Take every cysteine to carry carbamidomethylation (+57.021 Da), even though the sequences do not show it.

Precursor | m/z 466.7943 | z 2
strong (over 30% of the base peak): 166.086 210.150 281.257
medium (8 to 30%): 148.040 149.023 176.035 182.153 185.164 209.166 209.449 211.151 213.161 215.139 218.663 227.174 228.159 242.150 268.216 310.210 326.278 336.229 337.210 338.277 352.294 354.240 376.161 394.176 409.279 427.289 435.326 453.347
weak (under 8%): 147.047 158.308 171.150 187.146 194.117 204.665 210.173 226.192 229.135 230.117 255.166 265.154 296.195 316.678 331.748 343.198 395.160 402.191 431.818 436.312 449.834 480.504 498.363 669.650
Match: LVLTLQVF
Probability: 60%
Other contenders: something unlisted (40%)
Observed mass: 931.574 Da
Peaks accounted for: {"y1": 166.086, "a2": 185.164, "b2": 213.161, "y2": 265.154, "b4-H2O": 409.279, "b4": 427.289}

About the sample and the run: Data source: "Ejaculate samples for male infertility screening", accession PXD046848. Organism(s): Homo sapiens. Experimental condition: material: seminal plasma; clinical group: healthy normozoospermic fertile. The sample was digested using trypsin. Run on Q Exactive HF.